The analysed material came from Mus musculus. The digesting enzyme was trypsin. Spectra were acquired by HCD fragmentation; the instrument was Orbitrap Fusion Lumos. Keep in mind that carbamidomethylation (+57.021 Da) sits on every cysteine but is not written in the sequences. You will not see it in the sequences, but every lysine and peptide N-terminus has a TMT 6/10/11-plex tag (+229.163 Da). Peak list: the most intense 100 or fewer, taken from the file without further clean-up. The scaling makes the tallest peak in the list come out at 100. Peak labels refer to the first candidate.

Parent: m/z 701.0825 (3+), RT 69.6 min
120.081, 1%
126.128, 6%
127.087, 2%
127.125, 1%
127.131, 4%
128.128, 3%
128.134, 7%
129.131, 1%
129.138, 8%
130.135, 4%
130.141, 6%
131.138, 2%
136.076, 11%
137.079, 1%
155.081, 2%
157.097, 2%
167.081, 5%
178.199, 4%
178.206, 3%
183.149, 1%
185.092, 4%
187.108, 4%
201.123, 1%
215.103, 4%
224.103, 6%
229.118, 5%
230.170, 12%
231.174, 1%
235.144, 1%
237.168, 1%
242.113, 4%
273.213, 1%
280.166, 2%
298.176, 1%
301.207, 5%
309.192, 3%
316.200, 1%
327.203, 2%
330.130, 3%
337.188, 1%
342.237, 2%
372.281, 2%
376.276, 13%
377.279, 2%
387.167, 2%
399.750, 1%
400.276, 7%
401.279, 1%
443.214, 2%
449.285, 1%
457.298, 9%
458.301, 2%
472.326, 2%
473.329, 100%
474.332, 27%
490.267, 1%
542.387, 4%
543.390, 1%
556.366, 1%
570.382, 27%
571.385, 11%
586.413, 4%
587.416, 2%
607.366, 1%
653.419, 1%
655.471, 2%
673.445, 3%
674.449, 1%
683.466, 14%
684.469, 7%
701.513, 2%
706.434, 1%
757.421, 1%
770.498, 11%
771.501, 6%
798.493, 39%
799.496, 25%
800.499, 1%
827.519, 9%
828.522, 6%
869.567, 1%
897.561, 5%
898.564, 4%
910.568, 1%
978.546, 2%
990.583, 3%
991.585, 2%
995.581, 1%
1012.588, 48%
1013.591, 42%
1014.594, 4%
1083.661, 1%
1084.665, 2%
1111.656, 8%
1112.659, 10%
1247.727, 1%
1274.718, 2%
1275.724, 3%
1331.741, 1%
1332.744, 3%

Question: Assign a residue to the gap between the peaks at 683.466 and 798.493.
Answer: A difference of 115.027 is observed; it matches aspartate (D), residue mass 115.027.

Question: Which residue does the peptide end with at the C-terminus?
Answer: It is lysine (K).

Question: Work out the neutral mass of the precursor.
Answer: With 1.00728 as the proton mass, (m/z − 1.00728) × 3 = 2100.226 Da.

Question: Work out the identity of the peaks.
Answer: y1 376.276; y2 473.329; y2++ 237.168; y3 586.413; y4 673.445; y5 770.498; y6 827.519; y7 990.583; b1 301.207; b2 400.276; b3 457.298; b4 570.382; b5 683.466; b6 798.493; b7 897.561; b8 1012.588; b9 1111.656; b10 1274.718; b11 1331.741; y12-H2O++ 757.421; a1 273.213; a2 372.281; a4 542.387; a5 655.471; a7 869.567; a9 1083.661; int(GP-CO) 127.087; int(GP) 155.081; int(VG) 157.097; int(PS-H2O) 167.081; int(PS) 185.092; int(DV-CO) 187.108; int(SI) 201.123; int(DV) 215.103; int(GPS-H2O) 224.103; int(LD) 229.118; int(GPS) 242.113; int(PSI-H2O) 280.166; int(PSI) 298.176; int(DVD) 330.130; int(LDVD) 443.214; Imm-Y 136.076; whole tag 230.170; tag reporter 126.128; tag reporter 127.125; tag reporter 127.131; tag reporter 128.128; tag reporter 128.134; tag reporter 129.131; tag reporter 129.138; tag reporter 130.135; tag reporter 130.141; tag reporter 131.138; Imm-Y 13C 137.079; whole tag 13C 231.174; y1 13C 377.279; b2 13C 401.279; b3 13C 458.301; y2 13C 474.332; a4 13C 543.390; b4 13C 571.385; y3 13C 587.416; y4 13C 674.449; b5 13C 684.469; y5 13C 771.501; b6 13C 799.496; b6 13C2 800.499; y6 13C 828.522; b7 13C 898.564; y7 13C 991.585; b8 13C 1013.591; b8 13C2 1014.594; a9 13C 1084.665; b9 13C 1112.659

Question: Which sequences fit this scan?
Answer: AVGLLDVDVYGPSIPK
P(correct): 0.99
Other candidates: none close